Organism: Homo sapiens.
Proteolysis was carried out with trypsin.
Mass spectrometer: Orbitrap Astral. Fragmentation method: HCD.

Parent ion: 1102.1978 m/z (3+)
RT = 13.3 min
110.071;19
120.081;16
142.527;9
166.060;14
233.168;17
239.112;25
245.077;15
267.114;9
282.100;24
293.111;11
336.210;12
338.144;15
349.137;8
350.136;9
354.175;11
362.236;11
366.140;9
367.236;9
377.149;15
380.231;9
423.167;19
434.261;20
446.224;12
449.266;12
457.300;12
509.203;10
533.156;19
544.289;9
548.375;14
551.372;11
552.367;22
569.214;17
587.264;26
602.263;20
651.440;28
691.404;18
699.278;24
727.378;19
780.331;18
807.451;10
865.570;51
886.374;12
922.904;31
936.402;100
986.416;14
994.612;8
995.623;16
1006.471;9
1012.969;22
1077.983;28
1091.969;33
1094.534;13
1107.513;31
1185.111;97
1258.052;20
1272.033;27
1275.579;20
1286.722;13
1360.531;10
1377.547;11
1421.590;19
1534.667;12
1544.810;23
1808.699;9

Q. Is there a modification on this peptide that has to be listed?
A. Yep: a TMTpro tag on the N-terminus and a TMTpro tag on K23.

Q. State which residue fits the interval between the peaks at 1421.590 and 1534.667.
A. Observed 113.077, residue mass 113.084, matched to leucine or isoleucine (L/I).

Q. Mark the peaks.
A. 110.07 -> imm(H), 120.08 -> imm(F), 338.14 -> internal AHE, 362.24 -> b1, 449.27 -> b2, 552.37 -> y2, 651.44 -> y3, 727.38 -> b4, 865.57 -> y5, 936.40 -> b14^2+, 994.61 -> y6, 1286.72 -> y8, 1421.59 -> b10, 1534.67 -> b11, 1544.81 -> y10-18

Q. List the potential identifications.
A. (tmtpro)-GSMFYDEDGDLAHEFYEETIVTK(tmtpro)
Estimated confidence: almost certain, 99%

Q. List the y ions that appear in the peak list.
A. y2, y3, y5, y6 and y8.

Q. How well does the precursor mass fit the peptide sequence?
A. Taking 1102.1999 as the calculated m/z, the error equals -1.9 ppm.

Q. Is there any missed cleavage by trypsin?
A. No.